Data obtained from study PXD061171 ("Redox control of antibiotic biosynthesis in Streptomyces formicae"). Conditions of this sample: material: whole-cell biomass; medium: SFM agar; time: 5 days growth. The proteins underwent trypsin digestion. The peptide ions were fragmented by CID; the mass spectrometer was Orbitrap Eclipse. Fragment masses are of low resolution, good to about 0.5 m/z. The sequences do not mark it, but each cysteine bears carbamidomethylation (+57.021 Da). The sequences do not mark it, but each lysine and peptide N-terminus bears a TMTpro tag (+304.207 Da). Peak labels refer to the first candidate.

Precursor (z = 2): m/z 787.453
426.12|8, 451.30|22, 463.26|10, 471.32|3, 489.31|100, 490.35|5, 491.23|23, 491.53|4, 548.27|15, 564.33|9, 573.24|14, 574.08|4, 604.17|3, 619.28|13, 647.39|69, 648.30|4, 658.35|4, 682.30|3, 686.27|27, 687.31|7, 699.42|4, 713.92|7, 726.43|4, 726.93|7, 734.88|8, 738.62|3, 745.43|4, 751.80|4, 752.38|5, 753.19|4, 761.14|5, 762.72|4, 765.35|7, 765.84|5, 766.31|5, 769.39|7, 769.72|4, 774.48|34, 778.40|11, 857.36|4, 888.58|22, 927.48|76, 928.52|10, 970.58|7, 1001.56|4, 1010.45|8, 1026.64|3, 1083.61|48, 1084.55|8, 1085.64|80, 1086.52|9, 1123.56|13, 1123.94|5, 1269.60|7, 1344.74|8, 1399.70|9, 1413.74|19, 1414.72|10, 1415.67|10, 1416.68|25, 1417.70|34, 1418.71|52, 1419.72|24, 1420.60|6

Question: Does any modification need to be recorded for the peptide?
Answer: The answer is no.

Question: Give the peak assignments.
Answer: 489.31 [y5]; 604.17 [y6 +D]; 927.48 [y9 +PLI]; 1026.64 [y10 +V]; 1083.61 [y11 +G]; 491.23 [b1 +W]; 548.27 [b2 +G]; 647.39 [b3 +V]; 970.58 [b6 +PLI]; 1085.64 [b7 +D]; 1399.70 [b11]; 471.32 [y5-H2O]; 699.42 [y7-H2O]; 726.43 [b4-H2O]; 463.26 [a1]; 619.28 [a3]; 778.40 [prec-H2O^2+]; 490.35 [y5 13C]; 648.30 [b3 13C]; 928.52 [y9 13C]; 1084.55 [y11 13C]; 1086.52 [b7 13C]

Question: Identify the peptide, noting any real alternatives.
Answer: WGVPLIDGGTVR [0.99]

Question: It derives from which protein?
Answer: Enoyl-CoA hydratase (KY5_1887c, A0A291Q5Y6), residues 131 to 142.

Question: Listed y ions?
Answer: y5, y6, y9, y10 and y11.

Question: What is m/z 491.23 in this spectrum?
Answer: The ion observed at m/z 491.23 is b1. It represents the first residue (W), charge 1+.